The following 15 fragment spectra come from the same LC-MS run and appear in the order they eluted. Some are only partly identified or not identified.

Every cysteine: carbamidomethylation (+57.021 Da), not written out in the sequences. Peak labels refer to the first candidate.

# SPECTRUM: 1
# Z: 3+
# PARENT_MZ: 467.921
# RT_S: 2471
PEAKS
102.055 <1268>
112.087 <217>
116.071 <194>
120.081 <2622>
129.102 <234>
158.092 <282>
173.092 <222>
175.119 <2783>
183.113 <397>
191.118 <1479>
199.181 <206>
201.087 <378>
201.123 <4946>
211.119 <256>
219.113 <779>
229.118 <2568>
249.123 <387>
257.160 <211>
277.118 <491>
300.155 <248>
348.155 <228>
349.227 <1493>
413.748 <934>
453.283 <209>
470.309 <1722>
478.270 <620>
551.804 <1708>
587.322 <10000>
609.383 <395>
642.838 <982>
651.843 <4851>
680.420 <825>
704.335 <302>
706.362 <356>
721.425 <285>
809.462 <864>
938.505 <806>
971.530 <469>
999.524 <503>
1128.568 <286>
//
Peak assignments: none
Candidates: no reliable match

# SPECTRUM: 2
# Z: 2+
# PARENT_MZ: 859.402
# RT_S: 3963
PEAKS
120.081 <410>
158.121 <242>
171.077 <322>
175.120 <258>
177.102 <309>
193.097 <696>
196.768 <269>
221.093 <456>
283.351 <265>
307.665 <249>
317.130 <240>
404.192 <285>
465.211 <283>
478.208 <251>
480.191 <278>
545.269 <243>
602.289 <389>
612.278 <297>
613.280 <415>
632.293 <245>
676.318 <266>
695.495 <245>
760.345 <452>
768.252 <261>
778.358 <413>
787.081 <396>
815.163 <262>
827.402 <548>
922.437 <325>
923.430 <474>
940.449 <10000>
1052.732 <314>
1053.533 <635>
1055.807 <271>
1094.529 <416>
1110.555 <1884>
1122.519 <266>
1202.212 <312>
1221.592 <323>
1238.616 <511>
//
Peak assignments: y1 +R 175.12, y5 545.27, y6 +G 602.29, y9 +GPA 827.40, y14-H2O++ 676.32, a2 177.10, imm(F) 120.08
Candidates:
- GFSGM(ox)QGLPGPAGPSGER (long shot)

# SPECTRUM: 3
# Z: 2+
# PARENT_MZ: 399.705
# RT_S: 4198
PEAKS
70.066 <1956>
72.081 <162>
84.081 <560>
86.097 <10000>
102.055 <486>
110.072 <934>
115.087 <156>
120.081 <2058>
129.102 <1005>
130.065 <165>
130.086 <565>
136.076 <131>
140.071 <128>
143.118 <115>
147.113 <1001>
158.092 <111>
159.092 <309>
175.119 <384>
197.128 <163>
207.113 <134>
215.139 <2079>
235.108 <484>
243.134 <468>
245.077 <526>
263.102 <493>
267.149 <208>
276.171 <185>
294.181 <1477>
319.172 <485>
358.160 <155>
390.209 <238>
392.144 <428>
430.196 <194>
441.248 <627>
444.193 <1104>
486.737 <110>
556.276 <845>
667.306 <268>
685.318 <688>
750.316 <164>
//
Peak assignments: none
Candidates: unknown

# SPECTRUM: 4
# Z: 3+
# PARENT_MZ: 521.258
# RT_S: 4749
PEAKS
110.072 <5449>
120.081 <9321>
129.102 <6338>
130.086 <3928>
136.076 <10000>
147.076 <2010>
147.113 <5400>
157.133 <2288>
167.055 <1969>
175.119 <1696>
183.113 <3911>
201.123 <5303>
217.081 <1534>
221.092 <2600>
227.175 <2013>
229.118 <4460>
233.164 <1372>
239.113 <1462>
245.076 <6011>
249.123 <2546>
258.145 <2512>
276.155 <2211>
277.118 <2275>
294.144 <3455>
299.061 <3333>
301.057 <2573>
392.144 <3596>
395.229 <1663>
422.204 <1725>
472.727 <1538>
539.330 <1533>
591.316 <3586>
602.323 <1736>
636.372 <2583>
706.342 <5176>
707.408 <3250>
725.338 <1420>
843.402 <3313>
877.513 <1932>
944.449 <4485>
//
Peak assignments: none
Candidates: unidentified

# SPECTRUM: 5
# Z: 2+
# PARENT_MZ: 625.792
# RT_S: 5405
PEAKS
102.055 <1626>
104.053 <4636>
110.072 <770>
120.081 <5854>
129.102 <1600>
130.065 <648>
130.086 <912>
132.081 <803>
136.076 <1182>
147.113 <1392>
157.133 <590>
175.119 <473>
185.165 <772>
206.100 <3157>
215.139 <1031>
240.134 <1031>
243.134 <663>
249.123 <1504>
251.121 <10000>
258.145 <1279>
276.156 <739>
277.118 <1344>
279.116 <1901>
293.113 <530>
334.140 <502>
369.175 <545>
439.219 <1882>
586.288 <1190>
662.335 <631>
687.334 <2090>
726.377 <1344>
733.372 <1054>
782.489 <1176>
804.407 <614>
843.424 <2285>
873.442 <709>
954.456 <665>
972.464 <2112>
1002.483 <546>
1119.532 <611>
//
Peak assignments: y1 +K 147.11, y2 +E 276.16, y6 662.34, y1-H2O 129.10, y1-NH3 130.09, y2-H2O 258.15, imm(E) 102.06
Candidates:
- ATTAEDESAVEK (likely)

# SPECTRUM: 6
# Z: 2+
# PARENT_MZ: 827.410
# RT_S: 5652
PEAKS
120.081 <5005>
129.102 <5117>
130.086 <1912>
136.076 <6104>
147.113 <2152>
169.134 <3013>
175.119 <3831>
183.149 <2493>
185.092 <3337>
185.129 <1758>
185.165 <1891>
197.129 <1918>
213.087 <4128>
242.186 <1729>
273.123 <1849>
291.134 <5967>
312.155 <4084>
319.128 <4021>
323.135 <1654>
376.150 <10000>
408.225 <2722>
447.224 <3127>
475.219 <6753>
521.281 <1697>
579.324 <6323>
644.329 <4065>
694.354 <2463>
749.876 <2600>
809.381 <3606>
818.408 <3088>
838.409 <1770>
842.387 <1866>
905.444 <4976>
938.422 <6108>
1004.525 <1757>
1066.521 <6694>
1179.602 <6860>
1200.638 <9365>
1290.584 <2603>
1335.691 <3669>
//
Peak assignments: none
Candidates: not identified

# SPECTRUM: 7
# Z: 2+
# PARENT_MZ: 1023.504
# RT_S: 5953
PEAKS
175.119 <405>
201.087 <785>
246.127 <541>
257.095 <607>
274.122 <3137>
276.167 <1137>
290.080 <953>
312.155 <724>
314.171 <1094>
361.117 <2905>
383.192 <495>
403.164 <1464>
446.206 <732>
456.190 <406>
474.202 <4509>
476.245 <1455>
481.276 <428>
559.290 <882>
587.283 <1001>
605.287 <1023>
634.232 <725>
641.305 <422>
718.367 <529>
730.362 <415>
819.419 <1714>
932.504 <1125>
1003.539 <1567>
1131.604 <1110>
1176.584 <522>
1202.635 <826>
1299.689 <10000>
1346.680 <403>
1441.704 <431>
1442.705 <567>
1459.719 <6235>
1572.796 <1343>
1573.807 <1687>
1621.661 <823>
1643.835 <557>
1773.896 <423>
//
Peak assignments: none
Candidates: none found

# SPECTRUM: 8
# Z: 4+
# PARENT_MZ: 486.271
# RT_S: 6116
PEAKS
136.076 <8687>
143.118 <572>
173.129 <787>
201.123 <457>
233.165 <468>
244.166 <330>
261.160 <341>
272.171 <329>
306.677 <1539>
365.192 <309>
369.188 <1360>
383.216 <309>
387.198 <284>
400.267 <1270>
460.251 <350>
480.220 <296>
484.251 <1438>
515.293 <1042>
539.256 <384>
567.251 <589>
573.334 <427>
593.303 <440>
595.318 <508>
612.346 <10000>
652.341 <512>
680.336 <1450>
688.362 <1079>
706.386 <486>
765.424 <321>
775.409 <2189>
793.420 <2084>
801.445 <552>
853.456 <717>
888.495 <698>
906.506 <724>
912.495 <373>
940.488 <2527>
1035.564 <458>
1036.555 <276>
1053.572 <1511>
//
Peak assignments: none
Candidates: no reliable match

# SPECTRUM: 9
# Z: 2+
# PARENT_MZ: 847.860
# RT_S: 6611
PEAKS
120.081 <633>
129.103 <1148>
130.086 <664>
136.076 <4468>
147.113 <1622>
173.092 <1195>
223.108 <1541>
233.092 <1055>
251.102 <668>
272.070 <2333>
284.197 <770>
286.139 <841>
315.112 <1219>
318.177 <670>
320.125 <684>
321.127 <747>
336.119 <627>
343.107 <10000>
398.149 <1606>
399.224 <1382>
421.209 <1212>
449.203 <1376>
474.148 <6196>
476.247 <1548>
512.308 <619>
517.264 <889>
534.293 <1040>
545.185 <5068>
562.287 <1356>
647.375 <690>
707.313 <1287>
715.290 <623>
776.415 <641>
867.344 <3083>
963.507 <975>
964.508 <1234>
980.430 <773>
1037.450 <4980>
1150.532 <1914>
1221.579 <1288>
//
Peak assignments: none
Candidates: no reliable match

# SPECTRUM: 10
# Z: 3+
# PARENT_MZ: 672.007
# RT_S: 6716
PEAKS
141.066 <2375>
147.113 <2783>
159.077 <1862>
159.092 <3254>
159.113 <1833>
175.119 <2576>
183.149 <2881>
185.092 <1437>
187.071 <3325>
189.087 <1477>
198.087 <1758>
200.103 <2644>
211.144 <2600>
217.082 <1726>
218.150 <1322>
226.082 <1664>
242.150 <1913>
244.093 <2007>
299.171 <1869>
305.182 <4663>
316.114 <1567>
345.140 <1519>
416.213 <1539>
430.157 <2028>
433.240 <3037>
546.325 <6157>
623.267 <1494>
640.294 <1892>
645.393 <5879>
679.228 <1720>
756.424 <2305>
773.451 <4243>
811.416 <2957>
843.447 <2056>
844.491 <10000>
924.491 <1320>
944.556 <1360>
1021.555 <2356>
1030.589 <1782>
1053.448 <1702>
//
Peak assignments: none
Candidates: not identified

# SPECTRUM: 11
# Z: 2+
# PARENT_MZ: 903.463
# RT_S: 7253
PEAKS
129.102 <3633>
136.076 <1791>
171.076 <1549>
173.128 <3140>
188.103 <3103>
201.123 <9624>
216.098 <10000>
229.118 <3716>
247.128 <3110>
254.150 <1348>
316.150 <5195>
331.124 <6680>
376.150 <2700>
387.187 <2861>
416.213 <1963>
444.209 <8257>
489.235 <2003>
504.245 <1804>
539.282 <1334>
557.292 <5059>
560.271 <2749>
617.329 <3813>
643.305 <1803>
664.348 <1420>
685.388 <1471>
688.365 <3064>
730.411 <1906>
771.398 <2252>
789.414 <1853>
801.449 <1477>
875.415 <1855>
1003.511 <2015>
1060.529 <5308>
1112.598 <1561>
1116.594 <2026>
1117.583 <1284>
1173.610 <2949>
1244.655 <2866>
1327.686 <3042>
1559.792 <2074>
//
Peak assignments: none
Candidates: unassigned

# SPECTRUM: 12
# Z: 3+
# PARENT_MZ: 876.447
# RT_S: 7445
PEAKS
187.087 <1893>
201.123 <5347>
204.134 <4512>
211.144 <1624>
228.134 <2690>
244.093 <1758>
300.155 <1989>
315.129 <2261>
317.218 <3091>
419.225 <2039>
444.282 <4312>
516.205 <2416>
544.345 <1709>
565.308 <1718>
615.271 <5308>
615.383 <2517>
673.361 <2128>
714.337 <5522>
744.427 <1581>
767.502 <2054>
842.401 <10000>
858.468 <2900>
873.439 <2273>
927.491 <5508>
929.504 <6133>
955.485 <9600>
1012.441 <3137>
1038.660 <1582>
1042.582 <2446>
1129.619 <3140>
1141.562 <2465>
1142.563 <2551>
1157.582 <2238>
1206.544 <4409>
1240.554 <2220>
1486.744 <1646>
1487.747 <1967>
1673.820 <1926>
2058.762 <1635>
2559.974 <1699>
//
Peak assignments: none
Candidates: no reliable match

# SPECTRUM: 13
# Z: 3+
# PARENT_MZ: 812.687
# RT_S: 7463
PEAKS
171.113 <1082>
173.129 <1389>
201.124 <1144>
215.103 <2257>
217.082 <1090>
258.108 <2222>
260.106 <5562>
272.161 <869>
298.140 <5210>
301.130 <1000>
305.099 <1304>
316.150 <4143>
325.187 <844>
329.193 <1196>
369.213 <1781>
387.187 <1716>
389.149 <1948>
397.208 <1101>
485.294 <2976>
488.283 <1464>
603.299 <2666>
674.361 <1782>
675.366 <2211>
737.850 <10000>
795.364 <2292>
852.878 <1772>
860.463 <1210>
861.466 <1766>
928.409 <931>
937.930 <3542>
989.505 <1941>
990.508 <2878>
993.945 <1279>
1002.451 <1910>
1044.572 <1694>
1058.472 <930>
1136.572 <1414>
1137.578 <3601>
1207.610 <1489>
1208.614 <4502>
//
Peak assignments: none
Candidates: unassigned

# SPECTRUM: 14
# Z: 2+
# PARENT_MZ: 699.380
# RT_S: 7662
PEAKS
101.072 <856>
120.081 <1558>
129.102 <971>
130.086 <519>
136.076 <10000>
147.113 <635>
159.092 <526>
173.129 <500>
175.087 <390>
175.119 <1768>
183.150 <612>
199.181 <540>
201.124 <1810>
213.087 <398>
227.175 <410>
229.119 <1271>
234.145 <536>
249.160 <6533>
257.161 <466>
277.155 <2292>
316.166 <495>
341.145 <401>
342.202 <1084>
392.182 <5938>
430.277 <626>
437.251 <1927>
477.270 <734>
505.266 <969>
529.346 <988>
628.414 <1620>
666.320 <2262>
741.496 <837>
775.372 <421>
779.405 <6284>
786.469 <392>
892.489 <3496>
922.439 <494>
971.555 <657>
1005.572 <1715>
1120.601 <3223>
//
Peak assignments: none
Candidates: unassigned

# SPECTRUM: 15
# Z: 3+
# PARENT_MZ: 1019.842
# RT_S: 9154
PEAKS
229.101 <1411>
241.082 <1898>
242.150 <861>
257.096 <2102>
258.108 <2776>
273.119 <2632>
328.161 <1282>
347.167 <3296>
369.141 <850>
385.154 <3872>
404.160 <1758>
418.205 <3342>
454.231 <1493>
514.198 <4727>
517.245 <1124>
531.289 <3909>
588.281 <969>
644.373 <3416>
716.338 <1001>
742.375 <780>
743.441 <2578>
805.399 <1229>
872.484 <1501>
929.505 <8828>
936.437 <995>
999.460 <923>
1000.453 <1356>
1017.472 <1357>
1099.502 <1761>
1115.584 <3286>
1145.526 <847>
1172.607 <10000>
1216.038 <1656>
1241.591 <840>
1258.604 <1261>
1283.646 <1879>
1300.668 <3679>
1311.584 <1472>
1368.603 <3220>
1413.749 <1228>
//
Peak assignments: none
Candidates: no confident match

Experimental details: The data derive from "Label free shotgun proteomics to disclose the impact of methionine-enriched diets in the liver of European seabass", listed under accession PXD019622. Sample organism: Dicentrarchus labrax. Conditions of this sample: material: liver; time: 85 days of feeding. Enzyme: trypsin. Measured on Q Exactive.